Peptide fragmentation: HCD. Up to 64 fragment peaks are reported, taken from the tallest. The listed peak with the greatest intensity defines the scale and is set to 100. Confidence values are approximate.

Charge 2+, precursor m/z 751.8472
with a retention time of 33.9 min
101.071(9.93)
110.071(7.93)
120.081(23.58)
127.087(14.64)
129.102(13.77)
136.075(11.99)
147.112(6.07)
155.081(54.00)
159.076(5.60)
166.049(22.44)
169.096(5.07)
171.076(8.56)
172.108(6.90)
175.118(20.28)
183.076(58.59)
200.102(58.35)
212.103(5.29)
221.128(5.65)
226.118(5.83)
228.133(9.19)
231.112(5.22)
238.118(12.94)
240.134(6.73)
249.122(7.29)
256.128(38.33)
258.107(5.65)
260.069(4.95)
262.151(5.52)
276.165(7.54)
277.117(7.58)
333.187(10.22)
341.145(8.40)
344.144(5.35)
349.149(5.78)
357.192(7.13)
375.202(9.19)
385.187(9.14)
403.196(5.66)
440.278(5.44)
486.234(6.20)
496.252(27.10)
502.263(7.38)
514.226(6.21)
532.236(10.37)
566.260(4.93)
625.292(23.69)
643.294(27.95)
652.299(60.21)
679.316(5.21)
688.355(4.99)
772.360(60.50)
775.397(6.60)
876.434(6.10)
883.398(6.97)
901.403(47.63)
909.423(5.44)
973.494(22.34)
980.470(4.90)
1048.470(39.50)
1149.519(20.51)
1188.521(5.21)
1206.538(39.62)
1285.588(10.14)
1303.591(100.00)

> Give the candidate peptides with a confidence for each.
- AQPGTFEFEYASR (0.99)

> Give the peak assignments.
[(101.07, "immonium Q"), (120.08, "immonium F"), (127.09, "int. PG-28"), (136.08, "immonium Y"), (155.08, "int. PG"), (159.08, "int. GT"), (172.11, "a2"), (175.12, "y1"), (183.08, "b2-17"), (200.10, "b2"), (221.13, "int. TF-28"), (226.12, "int. QP"), (231.11, "int. TF-18"), (238.12, "int. PGT-18"), (249.12, "int. TF"), (256.13, "int. PGT"), (262.15, "y2"), (277.12, "int. FE"), (333.19, "y3"), (403.20, "int. PGTF"), (496.25, "y4"), (532.24, "int. PGTFE"), (566.26, "y9-18^2+"), (625.29, "y5"), (643.29, "y11-18^2+"), (652.30, "y11^2+"), (772.36, "y6"), (883.40, "y7-18"), (901.40, "y7"), (1048.47, "y8"), (1149.52, "y9"), (1188.52, "y10-18"), (1206.54, "y10"), (1285.59, "y11-18"), (1303.59, "y11")]

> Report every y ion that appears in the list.
y1, y2, y3, y4, y5, y6, y7, y8, y9, y10 and y11.

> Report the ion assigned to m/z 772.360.
m/z 772.360, ion y6, the last 6 residues (FEYASR), charge 1+.